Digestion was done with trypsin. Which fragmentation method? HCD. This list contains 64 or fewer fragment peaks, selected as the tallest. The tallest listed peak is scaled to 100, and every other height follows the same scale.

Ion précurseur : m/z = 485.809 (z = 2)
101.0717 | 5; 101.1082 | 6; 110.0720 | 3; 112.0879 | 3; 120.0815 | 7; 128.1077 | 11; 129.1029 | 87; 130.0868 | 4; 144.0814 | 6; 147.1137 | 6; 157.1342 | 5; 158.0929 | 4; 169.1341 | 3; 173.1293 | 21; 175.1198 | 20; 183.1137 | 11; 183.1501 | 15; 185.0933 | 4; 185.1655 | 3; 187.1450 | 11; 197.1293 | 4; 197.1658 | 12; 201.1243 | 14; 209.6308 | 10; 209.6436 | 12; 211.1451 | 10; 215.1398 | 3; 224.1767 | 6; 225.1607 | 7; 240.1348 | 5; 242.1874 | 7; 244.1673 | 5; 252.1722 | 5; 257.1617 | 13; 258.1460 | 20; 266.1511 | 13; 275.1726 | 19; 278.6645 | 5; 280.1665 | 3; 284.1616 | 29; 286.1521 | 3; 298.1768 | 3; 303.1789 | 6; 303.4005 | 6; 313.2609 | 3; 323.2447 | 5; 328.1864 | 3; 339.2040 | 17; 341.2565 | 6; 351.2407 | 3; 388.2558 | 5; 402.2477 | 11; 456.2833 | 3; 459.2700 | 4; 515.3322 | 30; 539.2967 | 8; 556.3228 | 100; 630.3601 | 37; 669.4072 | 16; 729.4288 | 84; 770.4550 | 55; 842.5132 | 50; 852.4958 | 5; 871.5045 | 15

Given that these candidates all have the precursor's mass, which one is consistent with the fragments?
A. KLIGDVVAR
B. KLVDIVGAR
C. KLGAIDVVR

Result: B, KLVDIVGAR. Counting the matched b and y ions gives 5 for A, 10 for B and 4 for C.

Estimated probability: 99%
Matched peaks:
a1: 101.1082
immonium R-NH3: 112.0879
y1-NH3: 158.0929
y1: 175.1198
b2-H2O: 224.1767
b2-NH3: 225.1607
b2: 242.1874
y3-NH3: 286.1521
y3: 303.1789
a3: 313.2609
b3-H2O: 323.2447
internal-LVD: 328.1864
b3: 341.2565
y4: 402.2477
b4: 456.2833
y5: 515.3322
y6: 630.3601
y7: 729.4288
y8: 842.5132
Likely also present: VTTLPNGLR/2 at m/z 485.79, with b2 201.1243, y4 459.2700, y5 556.3228, y6 669.4072, y7 770.4550, y8 871.5045